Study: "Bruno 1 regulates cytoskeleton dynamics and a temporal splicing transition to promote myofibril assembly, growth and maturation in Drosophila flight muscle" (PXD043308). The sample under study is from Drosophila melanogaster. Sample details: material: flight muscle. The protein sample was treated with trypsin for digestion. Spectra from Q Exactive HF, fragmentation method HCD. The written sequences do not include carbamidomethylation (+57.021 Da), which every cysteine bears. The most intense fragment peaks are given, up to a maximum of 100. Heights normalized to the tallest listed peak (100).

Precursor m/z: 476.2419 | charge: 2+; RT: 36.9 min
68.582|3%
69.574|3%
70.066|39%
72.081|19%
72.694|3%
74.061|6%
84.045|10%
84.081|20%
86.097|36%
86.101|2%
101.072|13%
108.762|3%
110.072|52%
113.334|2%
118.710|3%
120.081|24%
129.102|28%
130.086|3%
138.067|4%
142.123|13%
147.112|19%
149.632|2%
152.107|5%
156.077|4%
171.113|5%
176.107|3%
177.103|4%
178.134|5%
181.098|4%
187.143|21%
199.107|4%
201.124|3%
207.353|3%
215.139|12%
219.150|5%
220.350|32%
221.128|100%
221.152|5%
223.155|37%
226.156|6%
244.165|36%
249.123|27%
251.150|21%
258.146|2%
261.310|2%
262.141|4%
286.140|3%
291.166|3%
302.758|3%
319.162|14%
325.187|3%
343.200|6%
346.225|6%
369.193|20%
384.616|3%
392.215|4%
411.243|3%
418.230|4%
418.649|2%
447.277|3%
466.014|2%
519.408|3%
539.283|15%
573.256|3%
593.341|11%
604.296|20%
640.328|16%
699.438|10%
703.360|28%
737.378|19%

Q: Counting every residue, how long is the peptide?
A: Number of residues: 9.

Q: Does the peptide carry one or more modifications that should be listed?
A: No reportable modification.

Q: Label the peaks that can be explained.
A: y1 (147.112), y2 (262.141), y3 (319.162), y4 (418.230), y6 (604.296), y7 (703.360), b2 (249.123), y1-H2O (129.102), y1-NH3 (130.086), a1 (74.061), a2 (221.128), internal VEG (286.140), imm. V (72.081), imm. E-H2O (84.045), imm. K-NH3 (84.081), imm. F (120.081)

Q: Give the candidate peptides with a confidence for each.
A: TFVEGVGDK (high, 99%)
Probably co-isolated: LTPTFTSGK/2 at m/z 476.26, with b2 (215.139), y3 (291.166), y4 (392.215), y5 (539.283), y6 (640.328)